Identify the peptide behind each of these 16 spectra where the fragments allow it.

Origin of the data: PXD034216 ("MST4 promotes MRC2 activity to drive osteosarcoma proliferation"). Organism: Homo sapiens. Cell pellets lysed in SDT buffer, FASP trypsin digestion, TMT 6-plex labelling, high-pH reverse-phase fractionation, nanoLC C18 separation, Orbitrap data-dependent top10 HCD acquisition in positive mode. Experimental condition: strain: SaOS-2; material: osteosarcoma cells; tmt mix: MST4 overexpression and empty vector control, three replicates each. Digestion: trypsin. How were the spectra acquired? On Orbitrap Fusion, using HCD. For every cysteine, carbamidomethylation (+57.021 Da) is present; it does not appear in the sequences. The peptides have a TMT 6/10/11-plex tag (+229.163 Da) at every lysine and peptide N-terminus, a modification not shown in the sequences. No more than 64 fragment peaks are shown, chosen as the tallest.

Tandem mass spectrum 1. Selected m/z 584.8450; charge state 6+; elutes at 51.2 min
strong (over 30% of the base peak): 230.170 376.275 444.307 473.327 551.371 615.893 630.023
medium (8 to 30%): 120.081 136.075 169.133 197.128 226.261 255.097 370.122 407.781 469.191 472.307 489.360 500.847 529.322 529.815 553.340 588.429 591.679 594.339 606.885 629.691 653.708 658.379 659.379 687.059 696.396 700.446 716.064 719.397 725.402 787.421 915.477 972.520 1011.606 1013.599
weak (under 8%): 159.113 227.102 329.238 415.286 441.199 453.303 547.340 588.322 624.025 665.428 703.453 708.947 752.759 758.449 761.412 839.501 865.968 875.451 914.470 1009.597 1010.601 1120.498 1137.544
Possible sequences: {"NKLEDELKDDAQSVETLGKPK at M+1": "near certain"}
Backbone bonds with an ion: 16 of 20; Organism: Homo sapiens; Order not shown by the fragments: N1-L3, L7-K8, G18-K19
Fragment matches:
- 230.170: cleaved tag
- 376.275: y1+
- 407.781: b3++
- 415.286: GK internal
- 444.307: y4++
- 472.307: b4++
- 473.327: y2+
- 500.847: y5++
- 529.815: b5++
- 551.371: y6++
- 553.340: b8+++
- 588.322: KDD internal
- 591.679: b9+++
- 594.339: b6++
- 606.885: y7-H2O++
- 615.893: y7++
- 630.023: b10+++
- 653.708: b11+++
- 665.428: y8++
- 696.396: b12+++
- 708.947: y9++
- 725.402: b13+++

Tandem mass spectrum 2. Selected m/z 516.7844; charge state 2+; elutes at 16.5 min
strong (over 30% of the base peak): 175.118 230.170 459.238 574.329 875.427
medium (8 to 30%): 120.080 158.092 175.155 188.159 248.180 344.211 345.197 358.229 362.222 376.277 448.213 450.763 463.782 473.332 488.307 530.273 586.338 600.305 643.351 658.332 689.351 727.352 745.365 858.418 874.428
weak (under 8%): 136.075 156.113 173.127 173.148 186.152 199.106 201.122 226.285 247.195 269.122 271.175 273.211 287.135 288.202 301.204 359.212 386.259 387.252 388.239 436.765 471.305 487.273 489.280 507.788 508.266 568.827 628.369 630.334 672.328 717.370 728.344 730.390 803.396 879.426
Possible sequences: {"NN(+0.98)AQSIR": "near certain"}
Backbone bonds with an ion: 6 of 6; Organism: Homo sapiens; Order not shown by the fragments: none
Fragment matches:
- 158.092: y1-NH3+
- 173.127: SI-CO internal
- 175.118: y1+
- 201.122: SI internal
- 230.170: cleaved tag
- 269.122: AQS-H2O internal
- 271.175: y2-NH3+
- 287.135: AQS internal
- 288.202: y2+
- 344.211: b1+
- 459.238: b2+
- 508.266: precursor-NH3++
- 530.273: b3+
- 574.329: y5+
- 630.334: a4+
- 658.332: b4+
- 672.328: y6-NH3+
- 689.351: y6+
- 717.370: a5+
- 727.352: b5-H2O+
- 728.344: b5-NH3+
- 745.365: b5+

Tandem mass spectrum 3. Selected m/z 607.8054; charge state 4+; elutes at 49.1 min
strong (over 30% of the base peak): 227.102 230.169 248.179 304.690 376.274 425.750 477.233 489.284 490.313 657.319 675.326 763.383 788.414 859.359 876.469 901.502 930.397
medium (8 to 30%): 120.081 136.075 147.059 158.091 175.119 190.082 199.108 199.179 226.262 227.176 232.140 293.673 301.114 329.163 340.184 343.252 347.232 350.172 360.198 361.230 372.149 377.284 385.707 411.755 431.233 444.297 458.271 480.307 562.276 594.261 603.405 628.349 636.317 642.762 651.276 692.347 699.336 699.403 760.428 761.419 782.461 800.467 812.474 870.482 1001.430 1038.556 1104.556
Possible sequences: {"CSPTLLLLN(+0.98)GQAACHMAQGR": "very likely"}
Backbone bonds with an ion: 14 of 19; Organism: Homo sapiens; Order not shown by the fragments: C1-S2, P3-T4, N9-Q11
Fragment matches:
- 158.091: y1-NH3+
- 175.119: y1+
- 230.169: cleaved tag
- 232.140: y2+
- 301.114: N(+0.98)GQ internal
- 350.172: y6++
- 360.198: y3+
- 372.149: N(+0.98)GQA internal
- 431.233: y4+
- 477.233: b2+
- 562.276: y5+
- 642.762: y12-NH3++
- 651.276: y12++
- 657.319: b4-H2O+
- 675.326: b4+
- 699.336: y6+
- 788.414: b5+
- 859.359: y7+
- 901.502: b6+
- 930.397: y8+
- 1001.430: y9+

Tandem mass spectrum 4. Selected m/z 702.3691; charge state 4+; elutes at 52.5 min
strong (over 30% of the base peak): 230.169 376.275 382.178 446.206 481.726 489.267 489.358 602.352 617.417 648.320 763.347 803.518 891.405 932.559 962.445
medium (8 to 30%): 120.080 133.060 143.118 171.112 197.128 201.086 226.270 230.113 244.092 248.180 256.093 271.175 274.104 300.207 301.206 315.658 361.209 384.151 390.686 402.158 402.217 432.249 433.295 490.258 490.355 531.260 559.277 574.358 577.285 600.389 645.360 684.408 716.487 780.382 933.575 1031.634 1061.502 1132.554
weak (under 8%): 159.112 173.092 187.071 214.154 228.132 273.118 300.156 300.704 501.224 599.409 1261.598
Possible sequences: {"MESADQAVAELN(+0.98)GTQVESVQLK": "very likely"}
Backbone bonds with an ion: 17 of 21; Organism: Homo sapiens; Order not shown by the fragments: L11-Q15
Fragment matches:
- 143.118: AV-CO internal
- 171.112: AV internal
- 173.092: AE-CO internal
- 187.071: AD internal
- 201.086: AE internal
- 228.132: QV internal
- 230.113: TQ internal
- 230.169: cleaved tag
- 244.092: DQ internal
- 256.093: SAD-H2O internal
- 274.104: SAD internal
- 300.156: VAE internal
- 361.209: b1+
- 376.275: y1+
- 402.158: SADQ internal
- 489.358: y2+
- 490.258: b2+
- 559.277: b3-H2O+
- 577.285: b3+
- 599.409: y3-H2O+
- 600.389: y3-NH3+
- 617.417: y3+
- 648.320: b4+
- 716.487: y4+
- 763.347: b5+
- 803.518: y5+
- 891.405: b6+
- 932.559: y6+
- 962.445: b7+
- 1031.634: y7+
- 1061.502: b8+
- 1132.554: b9+
- 1261.598: b10+

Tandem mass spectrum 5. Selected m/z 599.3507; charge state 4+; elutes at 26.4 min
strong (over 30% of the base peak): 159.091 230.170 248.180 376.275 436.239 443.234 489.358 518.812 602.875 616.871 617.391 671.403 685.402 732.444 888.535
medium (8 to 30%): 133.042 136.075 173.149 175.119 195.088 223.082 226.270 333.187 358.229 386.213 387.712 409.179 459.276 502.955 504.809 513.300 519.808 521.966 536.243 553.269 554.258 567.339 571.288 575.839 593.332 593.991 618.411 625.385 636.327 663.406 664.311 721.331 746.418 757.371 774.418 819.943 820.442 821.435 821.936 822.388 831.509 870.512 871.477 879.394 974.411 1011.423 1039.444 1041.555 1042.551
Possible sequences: {"GATYGKPVHHGVN(+0.98)QLK": "likely", "GATYGKPVHHGVNQ(+0.98)LK": "long shot"}
Organism: Homo sapiens
Fragment matches (best match):
- 136.075: imm Y
- 230.170: cleaved tag
- 358.229: b2+
- 376.275: y1+
- 409.179: HGVN(+0.98) internal
- 459.276: b3+
- 489.358: y2+
- 502.955: b10+++
- 513.300: y7++
- 518.812: b6++
- 521.966: b11+++
- 567.339: b7++
- 593.332: b13+++
- 616.871: b8++
- 685.402: b9++
- 732.444: y4+
- 831.509: y5+
- 888.535: y6+

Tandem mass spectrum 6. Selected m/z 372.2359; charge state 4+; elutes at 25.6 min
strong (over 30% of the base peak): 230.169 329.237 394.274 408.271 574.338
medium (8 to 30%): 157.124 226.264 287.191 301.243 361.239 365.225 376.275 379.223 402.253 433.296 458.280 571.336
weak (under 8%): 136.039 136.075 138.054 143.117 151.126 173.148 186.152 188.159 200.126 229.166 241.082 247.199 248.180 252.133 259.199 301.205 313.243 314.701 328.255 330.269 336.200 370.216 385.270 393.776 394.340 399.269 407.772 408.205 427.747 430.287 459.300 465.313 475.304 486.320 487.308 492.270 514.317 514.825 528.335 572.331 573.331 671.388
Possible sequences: {"VEKPDT(-18.01)K": "toss-up", "VEKPD(-18.01)TK": "long shot"}
Organism: Homo sapiens
Fragment matches (best match):
- 230.169: cleaved tag
- 301.243: a1+
- 329.237: b1+
- 336.200: y4++
- 376.275: y1+
- 399.269: b3-H2O++
- 408.271: b3++
- 430.287: a2+
- 458.280: b2+
- 514.317: b5++
- 514.825: y5++
- 574.338: y3+
- 671.388: y4+

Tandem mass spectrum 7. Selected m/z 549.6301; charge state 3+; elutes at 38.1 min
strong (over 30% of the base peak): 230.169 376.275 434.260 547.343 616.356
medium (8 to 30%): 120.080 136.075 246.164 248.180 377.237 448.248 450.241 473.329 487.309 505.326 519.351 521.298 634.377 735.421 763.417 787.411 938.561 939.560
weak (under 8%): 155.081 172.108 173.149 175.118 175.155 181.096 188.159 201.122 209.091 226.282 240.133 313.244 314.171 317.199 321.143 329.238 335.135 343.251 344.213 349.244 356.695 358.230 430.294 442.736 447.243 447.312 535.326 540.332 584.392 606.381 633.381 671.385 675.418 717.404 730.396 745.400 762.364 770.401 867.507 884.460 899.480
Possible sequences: {"FGISEPGN(-17.03)QEK": "likely", "FGISEPGNQ(-17.03)EK": "long shot"}
Fragment matches (best match):
- 120.080: imm F
- 155.081: PG internal
- 201.122: IS internal
- 230.169: cleaved tag
- 349.244: a1+
- 356.695: y4-H2O++
- 376.275: y1+
- 377.237: b1+
- 434.260: b2+
- 442.736: y6++
- 487.309: y2-H2O+
- 505.326: y2+
- 519.351: a3+
- 547.343: b3+
- 606.381: a4+
- 616.356: b4-H2O+
- 633.381: y3+
- 634.377: b4+
- 730.396: y4+
- 735.421: a5+
- 745.400: b5-H2O+
- 763.417: b5+
- 787.411: y5+
- 884.460: y6+
- 899.480: b7-H2O+

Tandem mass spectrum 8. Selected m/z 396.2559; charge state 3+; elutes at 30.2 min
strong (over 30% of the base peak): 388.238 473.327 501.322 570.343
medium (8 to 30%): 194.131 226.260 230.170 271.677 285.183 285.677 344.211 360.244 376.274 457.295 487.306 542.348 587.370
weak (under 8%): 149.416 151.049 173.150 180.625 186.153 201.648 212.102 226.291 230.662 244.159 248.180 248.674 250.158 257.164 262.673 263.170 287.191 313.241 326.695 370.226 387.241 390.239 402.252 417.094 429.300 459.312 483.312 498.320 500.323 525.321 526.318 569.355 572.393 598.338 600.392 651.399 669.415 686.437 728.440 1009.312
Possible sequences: {"GTLVQT(-18.01)K": "very likely"}
Backbone bonds with an ion: 6 of 6; Order not shown by the fragments: none
Fragment matches:
- 212.102: QT(-18.01) internal
- 230.170: cleaved tag
- 285.183: y3-H2O++
- 285.677: y3-NH3++
- 287.191: b1+
- 360.244: a2+
- 370.226: b2-H2O+
- 376.274: y1+
- 388.238: b2+
- 459.312: y2+
- 473.327: a3+
- 483.312: b3-H2O+
- 501.322: b3+
- 569.355: y3-H2O+
- 570.343: y3-NH3+
- 572.393: a4+
- 587.370: y3+
- 600.392: b4+
- 669.415: y4-NH3+
- 686.437: y4+

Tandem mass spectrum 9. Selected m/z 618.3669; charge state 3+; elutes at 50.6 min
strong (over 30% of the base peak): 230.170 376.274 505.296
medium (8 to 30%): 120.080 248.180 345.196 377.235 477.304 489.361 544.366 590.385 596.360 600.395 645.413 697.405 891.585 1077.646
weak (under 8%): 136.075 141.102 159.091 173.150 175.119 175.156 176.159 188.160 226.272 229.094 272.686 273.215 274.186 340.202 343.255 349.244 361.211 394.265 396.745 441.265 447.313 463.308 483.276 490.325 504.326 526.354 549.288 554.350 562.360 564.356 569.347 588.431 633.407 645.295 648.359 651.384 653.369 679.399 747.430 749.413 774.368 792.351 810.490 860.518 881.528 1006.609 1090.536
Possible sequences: not identified

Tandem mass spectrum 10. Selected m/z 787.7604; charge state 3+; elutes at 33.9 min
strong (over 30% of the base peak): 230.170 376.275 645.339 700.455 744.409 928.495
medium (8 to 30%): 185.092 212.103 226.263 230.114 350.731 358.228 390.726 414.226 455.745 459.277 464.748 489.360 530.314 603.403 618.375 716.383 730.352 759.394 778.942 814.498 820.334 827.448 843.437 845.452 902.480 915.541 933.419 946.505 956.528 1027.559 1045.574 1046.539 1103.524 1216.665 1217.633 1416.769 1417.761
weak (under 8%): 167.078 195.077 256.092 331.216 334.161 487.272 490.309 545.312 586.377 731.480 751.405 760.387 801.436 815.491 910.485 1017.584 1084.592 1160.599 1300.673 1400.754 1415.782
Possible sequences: {"TQADVTTVN(+0.98)GTQTNPNIK": "near certain"}
Backbone bonds with an ion: 15 of 17; Organism: Homo sapiens; Order not shown by the fragments: G10-Q12
Fragment matches:
- 212.103: NP internal
- 230.114: TQ internal
- 230.170: cleaved tag
- 331.216: b1+
- 350.731: y4++
- 376.275: y1+
- 459.277: b2+
- 489.360: y2+
- 530.314: b3+
- 586.377: y3-NH3+
- 603.403: y3+
- 645.339: b4+
- 700.455: y4+
- 744.409: b5+
- 814.498: y5+
- 827.448: b6-H2O+
- 845.452: b6+
- 915.541: y6+
- 928.495: b7-H2O+
- 946.505: b7+
- 1017.584: a8+
- 1027.559: b8-H2O+
- 1045.574: b8+
- 1160.599: b9+

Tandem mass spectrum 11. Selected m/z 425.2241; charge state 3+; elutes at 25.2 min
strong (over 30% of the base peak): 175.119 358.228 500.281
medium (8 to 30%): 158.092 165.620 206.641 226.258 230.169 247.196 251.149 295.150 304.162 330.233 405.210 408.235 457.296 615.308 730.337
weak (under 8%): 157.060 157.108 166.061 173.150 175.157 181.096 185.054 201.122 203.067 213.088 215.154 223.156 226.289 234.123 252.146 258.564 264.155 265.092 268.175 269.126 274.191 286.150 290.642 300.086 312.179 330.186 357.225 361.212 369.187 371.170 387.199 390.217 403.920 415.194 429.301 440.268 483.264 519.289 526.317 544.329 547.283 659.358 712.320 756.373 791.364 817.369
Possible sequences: {"QVSDDLT(-18.01)ER": "toss-up", "QVSDDLTE(-18.01)R": "long shot"}
Fragment matches (best match):
- 157.108: y1-H2O+
- 158.092: y1-NH3+
- 175.119: y1+
- 185.054: SD-H2O internal
- 203.067: SD internal
- 213.088: T(-18.01)E internal
- 230.169: cleaved tag
- 286.150: y2-H2O+
- 304.162: y2+
- 330.233: a1+
- 358.228: b1+
- 369.187: y3-H2O+
- 387.199: y3+
- 429.301: a2+
- 440.268: b2-NH3+
- 457.296: b2+
- 500.281: y4+
- 526.317: b3-H2O+
- 544.329: b3+
- 615.308: y5+
- 659.358: b4+
- 712.320: y6-H2O+
- 730.337: y6+
- 756.373: b5-H2O+
- 817.369: y7+

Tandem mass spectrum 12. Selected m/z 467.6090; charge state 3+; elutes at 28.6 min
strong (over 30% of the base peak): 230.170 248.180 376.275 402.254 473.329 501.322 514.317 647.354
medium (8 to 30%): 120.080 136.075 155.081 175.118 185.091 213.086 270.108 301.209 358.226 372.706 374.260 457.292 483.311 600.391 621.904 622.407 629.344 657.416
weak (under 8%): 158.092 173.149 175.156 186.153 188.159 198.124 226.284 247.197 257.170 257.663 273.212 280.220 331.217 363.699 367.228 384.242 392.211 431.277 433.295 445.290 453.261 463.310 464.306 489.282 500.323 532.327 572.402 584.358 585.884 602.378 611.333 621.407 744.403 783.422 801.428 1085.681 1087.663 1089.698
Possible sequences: {"ATVVGPDS(-18.01)SK": "toss-up", "ATVVGPDSS(-18.01)K": "long shot"}
Organism: Homo sapiens
Fragment matches (best match):
- 155.081: GP internal
- 185.091: PD-CO internal
- 213.086: PD internal
- 230.170: cleaved tag
- 257.663: y3-H2O++
- 270.108: GPD internal
- 273.212: a1+
- 301.209: b1+
- 363.699: y5-H2O++
- 372.706: y5++
- 374.260: a2+
- 376.275: y1+
- 384.242: b2-H2O+
- 392.211: y6-H2O++
- 402.254: b2+
- 463.310: y2+
- 473.329: a3+
- 483.311: b3-H2O+
- 501.322: b3+
- 514.317: y3-H2O+
- 532.327: y3+
- 600.391: b4+
- 629.344: y4-H2O+
- 647.354: y4+
- 657.416: b5+
- 744.403: y5+
- 783.422: y6-H2O+
- 801.428: y6+

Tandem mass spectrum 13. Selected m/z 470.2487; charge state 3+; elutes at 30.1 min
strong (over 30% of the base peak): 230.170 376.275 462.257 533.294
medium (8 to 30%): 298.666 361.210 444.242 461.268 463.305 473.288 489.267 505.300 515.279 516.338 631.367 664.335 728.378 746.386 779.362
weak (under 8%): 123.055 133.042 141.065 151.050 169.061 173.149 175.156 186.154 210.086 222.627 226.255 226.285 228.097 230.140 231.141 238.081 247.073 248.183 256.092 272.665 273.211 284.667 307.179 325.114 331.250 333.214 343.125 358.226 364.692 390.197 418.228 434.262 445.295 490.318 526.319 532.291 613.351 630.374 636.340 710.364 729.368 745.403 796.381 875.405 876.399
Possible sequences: unassigned

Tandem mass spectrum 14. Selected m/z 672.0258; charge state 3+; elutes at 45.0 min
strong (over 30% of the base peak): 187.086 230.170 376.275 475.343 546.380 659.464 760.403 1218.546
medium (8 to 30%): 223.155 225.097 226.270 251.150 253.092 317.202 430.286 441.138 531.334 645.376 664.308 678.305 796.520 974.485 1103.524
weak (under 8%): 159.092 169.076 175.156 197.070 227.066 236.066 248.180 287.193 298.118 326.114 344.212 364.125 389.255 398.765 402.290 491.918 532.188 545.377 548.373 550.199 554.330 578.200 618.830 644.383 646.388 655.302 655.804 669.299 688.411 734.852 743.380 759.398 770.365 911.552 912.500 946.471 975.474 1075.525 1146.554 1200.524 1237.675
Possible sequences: no confident match

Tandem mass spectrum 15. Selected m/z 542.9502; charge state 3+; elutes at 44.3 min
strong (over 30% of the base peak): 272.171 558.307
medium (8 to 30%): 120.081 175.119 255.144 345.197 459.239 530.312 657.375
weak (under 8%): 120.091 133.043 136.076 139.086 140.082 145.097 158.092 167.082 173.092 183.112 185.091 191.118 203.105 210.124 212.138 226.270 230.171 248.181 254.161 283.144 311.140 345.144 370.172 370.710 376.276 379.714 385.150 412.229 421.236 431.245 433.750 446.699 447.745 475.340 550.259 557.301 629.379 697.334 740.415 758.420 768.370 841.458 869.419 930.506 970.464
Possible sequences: {"N(+0.98)GGVVTTAFYDPR": "near certain"}
Backbone bonds with an ion: 10 of 12; Organism: Homo sapiens; Order not shown by the fragments: Y10-D11
Fragment matches:
- 120.081: imm F
- 136.076: imm Y
- 145.097: TA-CO internal
- 158.092: y1-NH3+
- 173.092: TA internal
- 175.119: y1+
- 230.171: cleaved tag
- 254.161: y2-H2O+
- 255.144: y2-NH3+
- 272.171: y2+
- 283.144: FY-CO internal
- 311.140: FY internal
- 345.197: b1+
- 370.172: y3-NH3+
- 431.245: a3+
- 459.239: b3+
- 530.312: a4+
- 550.259: y4+
- 558.307: b4+
- 629.379: a5+
- 657.375: b5+
- 697.334: y5+
- 740.415: b6-H2O+
- 758.420: b6+
- 768.370: y6+
- 841.458: b7-H2O+
- 869.419: y7+
- 930.506: b8+
- 970.464: y8+

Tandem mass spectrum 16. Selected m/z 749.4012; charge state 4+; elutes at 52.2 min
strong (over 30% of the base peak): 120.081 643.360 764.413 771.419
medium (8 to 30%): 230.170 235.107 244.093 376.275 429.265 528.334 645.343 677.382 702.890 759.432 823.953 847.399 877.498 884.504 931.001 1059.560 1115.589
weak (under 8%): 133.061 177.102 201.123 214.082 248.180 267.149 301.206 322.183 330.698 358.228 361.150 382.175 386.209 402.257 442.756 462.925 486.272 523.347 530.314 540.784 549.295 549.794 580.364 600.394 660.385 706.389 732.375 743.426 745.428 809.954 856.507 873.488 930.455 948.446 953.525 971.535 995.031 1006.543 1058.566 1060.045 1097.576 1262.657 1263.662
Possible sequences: {"ATQDSDTVKLEVDQELSN(-17.03)GFK": "likely"}
Fragment matches:
- 120.081: imm F
- 201.123: TV internal
- 230.170: cleaved tag
- 244.093: QD internal
- 301.206: b1+
- 376.275: y1+
- 402.257: b2+
- 523.347: y2+
- 530.314: b3+
- 580.364: y3+
- 600.394: KLE internal
- 645.343: b4+
- 677.382: y4+
- 702.890: b9++
- 732.375: b5+
- 759.432: b10++
- 764.413: y5+
- 823.953: b11++
- 847.399: b6+
- 873.488: b12++
- 877.498: y6+
- 931.001: b13++
- 948.446: b7+
- 995.031: b14++
- 1006.543: y7+
- 1059.560: b15++